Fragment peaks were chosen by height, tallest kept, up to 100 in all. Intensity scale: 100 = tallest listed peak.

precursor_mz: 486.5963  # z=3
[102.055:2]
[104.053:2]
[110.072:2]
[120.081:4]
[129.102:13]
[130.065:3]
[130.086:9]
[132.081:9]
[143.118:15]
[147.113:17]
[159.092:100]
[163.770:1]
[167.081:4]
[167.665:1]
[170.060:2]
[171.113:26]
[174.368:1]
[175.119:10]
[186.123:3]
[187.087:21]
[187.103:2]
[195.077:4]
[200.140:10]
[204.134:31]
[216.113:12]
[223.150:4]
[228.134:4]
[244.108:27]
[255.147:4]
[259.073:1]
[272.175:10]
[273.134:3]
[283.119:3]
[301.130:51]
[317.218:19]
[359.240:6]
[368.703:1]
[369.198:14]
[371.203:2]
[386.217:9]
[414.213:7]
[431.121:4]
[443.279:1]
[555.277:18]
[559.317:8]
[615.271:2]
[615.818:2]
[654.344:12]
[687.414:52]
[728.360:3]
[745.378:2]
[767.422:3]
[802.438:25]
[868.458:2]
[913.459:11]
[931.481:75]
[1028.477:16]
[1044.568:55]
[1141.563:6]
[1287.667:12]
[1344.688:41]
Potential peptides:
  IGGWIEDVRDIGK - 0.99
PTMs: none; Elemental formula: C65H104N18O20; Intensity explained: 76%; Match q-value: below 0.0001; Taxon: Nitrososphaera viennensis; Observed mass: 1456.767 Da; Stretches of unproven order: V8-D10
Fragment assignments: Imm-E 102.055; y1-H2O 129.102; y1-NH3 130.086; a2 143.118; y1 147.113; Imm-W 159.092; b2 171.113; y2-H2O 186.123; a3 200.140; y2 204.134; int(GW-CO) 216.113; b3 228.134; int(GW) 244.108; int(GGW) 301.130; y3 317.218; int(DVR) 371.203; a4 386.217; b4 414.213; y6 687.414; y7 802.438; y8 931.481; y9 1044.568; b10 1141.563; y11 1287.667; y12 1344.688

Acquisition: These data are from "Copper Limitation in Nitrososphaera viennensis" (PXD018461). Sample: Nitrososphaera viennensis EN76. Sample conditions: strain: EN76; material: cells; treatment: copper limitation (TETA chelator); time: 13 days; extract: TRIzol protein extract. Proteolytic enzyme: trypsin. Acquisition was done on Q Exactive Plus. Where isotope peaks gave a fragment's charge, it was converted to its singly charged m/z.